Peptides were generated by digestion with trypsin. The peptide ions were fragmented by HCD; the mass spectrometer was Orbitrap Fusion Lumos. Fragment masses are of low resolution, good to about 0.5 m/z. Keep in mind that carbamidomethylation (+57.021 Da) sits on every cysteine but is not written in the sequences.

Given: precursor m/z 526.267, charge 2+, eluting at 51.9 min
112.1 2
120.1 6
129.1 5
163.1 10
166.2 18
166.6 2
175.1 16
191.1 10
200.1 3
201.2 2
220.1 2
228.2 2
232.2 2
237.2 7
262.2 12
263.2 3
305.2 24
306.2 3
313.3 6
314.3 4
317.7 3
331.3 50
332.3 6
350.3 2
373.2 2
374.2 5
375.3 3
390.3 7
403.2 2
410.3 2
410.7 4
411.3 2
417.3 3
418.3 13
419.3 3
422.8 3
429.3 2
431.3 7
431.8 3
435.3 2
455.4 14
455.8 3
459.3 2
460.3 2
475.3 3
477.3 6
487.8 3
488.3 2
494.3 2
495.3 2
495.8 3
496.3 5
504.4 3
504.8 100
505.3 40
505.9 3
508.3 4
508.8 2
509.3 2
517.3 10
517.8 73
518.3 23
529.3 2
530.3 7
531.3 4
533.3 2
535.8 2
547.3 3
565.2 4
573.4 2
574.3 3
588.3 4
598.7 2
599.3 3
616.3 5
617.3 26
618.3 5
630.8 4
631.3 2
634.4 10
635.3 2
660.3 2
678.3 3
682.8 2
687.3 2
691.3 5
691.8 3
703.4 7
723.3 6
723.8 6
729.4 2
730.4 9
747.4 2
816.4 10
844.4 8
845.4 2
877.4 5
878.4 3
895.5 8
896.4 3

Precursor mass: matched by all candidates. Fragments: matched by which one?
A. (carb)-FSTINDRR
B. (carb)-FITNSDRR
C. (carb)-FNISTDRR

Final answer: C, (carb)-FNISTDRR. Number of matched b and y ions: 5 for A, 7 for B and 13 for C.

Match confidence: high, 90%
Assigned peaks: 120.1 F immonium | 163.1 a(1) | 175.1 y(1) | 191.1 b(1) | 305.2 b(2) | 313.3 y(2)-H2O | 331.3 y(2) | 390.3 a(3) | 418.3 b(3) | 419.3 b(3) isotope | 429.3 y(3)-NH3 | 505.3 b(4) | 517.3 prec-H2O²⁺ | 530.3 y(4)-NH3 | 547.3 y(4) | 588.3 b(5)-H2O | 616.3 y(5)-H2O | 617.3 y(5)-NH3 | 618.3 y(5)-NH3 isotope | 634.4 y(5) | 635.3 y(5) isotope | 703.4 b(6)-H2O | 730.4 y(6)-NH3 | 747.4 y(6) | 877.4 b(7) | 878.4 b(7) isotope